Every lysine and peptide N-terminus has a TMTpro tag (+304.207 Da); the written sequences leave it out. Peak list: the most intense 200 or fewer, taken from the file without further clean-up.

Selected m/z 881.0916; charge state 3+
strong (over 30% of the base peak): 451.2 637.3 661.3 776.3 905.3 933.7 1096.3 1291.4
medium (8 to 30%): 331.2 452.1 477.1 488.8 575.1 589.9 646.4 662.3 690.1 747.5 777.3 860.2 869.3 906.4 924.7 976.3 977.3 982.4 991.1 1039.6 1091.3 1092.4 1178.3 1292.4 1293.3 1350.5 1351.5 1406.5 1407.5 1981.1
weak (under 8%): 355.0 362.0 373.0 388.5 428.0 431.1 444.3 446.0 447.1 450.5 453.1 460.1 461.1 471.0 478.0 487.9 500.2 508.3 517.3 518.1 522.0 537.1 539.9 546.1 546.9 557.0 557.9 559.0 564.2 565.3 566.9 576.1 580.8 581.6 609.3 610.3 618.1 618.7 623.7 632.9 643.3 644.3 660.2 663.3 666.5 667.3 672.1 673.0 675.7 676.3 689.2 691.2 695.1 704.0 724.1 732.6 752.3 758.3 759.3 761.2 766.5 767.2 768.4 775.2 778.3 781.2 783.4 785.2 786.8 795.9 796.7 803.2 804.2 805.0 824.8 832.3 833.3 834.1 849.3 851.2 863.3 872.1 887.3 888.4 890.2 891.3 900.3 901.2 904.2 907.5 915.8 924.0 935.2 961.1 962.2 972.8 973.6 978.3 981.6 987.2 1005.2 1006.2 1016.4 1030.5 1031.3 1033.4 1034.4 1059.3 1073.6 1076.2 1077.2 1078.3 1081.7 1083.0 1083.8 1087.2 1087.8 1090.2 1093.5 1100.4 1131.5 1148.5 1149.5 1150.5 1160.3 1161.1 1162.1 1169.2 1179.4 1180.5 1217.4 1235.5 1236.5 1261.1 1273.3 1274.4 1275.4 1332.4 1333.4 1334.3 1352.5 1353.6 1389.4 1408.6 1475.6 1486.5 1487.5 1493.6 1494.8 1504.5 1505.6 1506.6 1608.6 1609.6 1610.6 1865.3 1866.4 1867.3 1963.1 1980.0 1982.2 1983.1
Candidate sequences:
1. GDPDSEADSIDSDQEDPLK | firm, 99%
Modifications: only the fixed ones
Monoisotopic mass: 2640.2536 Da
Precursor error: -0.2 ppm
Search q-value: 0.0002
Organism: Homo sapiens
Interpreted peaks: 331.2 -> y3++, 451.2 -> y1, 452.1 -> y1 M+1, 477.1 -> b2, 478.0 -> b2 M+1, 488.8 -> b7++, 564.2 -> y2, 565.3 -> y2 M+1, 589.9 -> b9++, 637.3 -> b10-H2O++, 643.3 -> y3-H2O, 644.3 -> y3-H2O M+1, 646.4 -> b10++, 661.3 -> y3, 662.3 -> y3 M+1, 675.7 -> y9++, 689.2 -> b4, 747.5 -> b12++, 776.3 -> y4, 777.3 -> y4 M+1, 833.3 -> y12++, 869.3 -> y13++ or b14++, 905.3 -> b6 or y5, 933.7 -> y14++ or b15++, 976.3 -> b7, 977.3 -> b7 M+1, 991.1 -> b16++, 1033.4 -> y6, 1039.6 -> b17++, 1091.3 -> b8, 1092.4 -> b8 M+1, 1096.3 -> b18++, 1148.5 -> y7, 1149.5 -> y7 M+1, 1178.3 -> b9, 1179.4 -> b9 M+1, 1235.5 -> y8, 1236.5 -> y8 M+1, 1291.4 -> b10, 1292.4 -> b10 M+1, 1350.5 -> y9, 1351.5 -> y9 M+1, 1406.5 -> b11, 1407.5 -> b11 M+1, 1493.6 -> b12, 1608.6 -> b13, 1609.6 -> b13 M+1

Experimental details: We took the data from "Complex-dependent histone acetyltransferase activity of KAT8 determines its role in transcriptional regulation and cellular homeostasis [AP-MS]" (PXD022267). The sample is from Homo sapiens. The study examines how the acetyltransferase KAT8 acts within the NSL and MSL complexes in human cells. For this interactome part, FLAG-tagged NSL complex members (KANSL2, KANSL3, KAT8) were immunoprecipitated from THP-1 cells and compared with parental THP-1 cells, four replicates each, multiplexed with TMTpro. Experimental condition: strain: THP-1; material: cells, anti-FLAG immunoprecipitate; treatment: anti-FLAG pull-down; mixed bait: parental, FLAG-KANSL2, FLAG-KANSL3, FLAG-KAT8. The protease used was trypsin. Instrument and fragmentation method: Orbitrap Fusion Lumos, CID. Fragment m/z values are accurate only to about 0.5.